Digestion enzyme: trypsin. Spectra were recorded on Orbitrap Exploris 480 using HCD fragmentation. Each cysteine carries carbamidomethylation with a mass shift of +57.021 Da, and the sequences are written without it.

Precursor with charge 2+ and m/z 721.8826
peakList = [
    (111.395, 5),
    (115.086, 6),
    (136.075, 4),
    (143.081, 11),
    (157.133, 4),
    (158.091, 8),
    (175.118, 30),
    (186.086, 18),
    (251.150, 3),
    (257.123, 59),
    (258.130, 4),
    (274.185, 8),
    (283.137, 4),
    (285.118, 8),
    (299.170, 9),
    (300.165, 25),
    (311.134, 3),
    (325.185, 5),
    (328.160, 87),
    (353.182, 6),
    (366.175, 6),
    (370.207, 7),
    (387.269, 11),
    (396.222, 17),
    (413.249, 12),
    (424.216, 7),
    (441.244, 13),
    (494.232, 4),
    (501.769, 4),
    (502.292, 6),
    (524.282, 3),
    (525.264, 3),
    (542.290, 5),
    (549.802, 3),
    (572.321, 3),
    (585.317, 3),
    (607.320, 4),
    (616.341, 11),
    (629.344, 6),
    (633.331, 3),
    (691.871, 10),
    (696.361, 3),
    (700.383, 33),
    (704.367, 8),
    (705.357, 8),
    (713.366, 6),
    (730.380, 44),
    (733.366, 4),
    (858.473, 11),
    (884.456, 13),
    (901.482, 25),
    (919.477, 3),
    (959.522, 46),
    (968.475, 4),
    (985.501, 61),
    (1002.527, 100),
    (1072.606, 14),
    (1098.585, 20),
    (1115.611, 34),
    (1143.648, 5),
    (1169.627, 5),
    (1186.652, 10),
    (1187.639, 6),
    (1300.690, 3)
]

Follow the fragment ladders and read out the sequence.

For the precursor at m/z 721.8826 in charge state 2+, the neutral mass is 1441.751 Da.

From a start of water plus a proton (19.018), the y ions read from the C-terminal end:
y1 175.118: +156.100 = R
y2 274.185: +99.067 = V
y3 387.269: +113.084 = L/I
y4 502.292: +115.023 = D
y5 616.341: +114.049 = N
y6 730.380: +114.039 = N
y7 901.482: +171.102 = K(+43.01)
y8 1002.527: +101.045 = T
y9 1115.611: +113.084 = L/I
y10 1186.652: +71.041 = A
y11 1300.690: +114.038 = N
Mass difference, last y ion to MH+: 142.07 = maybe A + A

Stepping through the b ions from the N-terminus, beginning from a proton (1.007):
b2 143.081: +142.074 = maybe A + A
b3 257.123: +114.042 = N
b4 328.160: +71.037 = A
b5 441.244: +113.084 = L/I
b6 542.290: +101.046 = T

That gives [142.074]NALTK[+43.0058]NNDLVR; these steps do not settle the rest. Any L could be I.

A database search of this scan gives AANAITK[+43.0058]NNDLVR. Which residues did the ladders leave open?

142.074: AA, 142.074 by calculation
Total: 1441.764 Da calculated, 1441.751 Da from the precursor.

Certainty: good, 90%
Assigned peaks:
1002.527	y8
328.160	b4
985.501	y8-NH3
257.123	b3
730.380	y6
1115.611	y9
175.118	y1
300.165	a4
901.482	y7
1098.585	y9-NH3
186.086	internal-AN
441.244	b5
884.456	y7-NH3
413.249	a5
616.341	y5
387.269	y3
143.081	b2
1186.652	y10
299.170	internal-NAI
158.091	y1-NH3
274.185	y2
424.216	b5-NH3
370.207	internal-ANAI
115.086	a2
502.292	y4
713.366	prec-NH3 2+
1169.627	y10-NH3
542.290	b6
501.769	y8 2+
696.361	b7-NH3
524.282	b6-H2O
525.264	b6-NH3
311.134	b4-NH3
1300.690	y11
585.317	y10-NH3 2+